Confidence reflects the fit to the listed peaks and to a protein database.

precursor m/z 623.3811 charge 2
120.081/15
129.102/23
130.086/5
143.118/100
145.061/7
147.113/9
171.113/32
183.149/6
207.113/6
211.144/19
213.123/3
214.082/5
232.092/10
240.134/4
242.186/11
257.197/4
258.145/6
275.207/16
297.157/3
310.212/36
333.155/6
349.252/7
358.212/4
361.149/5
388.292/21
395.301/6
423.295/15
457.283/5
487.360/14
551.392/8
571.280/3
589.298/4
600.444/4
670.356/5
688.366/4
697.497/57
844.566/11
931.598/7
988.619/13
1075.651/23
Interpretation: GLSGSFPLVLKK - 0.99
Modified residues: none
Elemental formula: C59H100N14O15
Precursor mass error: -1.3 ppm
Residues whose order the peaks leave open: G1-L2
Interpreted peaks: 120.08 (imm. F); 129.10 (y1-H2O); 130.09 (y1-NH3); 143.12 (a2); 145.06 (internal SG); 147.11 (y1); 171.11 (b2); 183.15 (internal PL-CO); 211.14 (internal PL); 214.08 (internal SGS-H2O); 232.09 (internal SGS); 240.13 (b3-H2O); 242.19 (internal LK); 257.20 (y2-H2O); 258.15 (b3); 275.21 (y2); 297.16 (b4-H2O); 310.21 (internal PLV); 349.25 (y6++); 358.21 (internal FPL); 388.29 (y3); 423.30 (internal PLVL); 457.28 (internal FPLV); 487.36 (y4); 551.39 (internal PLVLK); 600.44 (y5); 697.50 (y6); 844.57 (y7); 931.60 (y8); 988.62 (y9); 1075.65 (y10)

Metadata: Conditions of this sample: run type: standard. Fragmentation method: HCD. Sample: chemically synthesised peptides.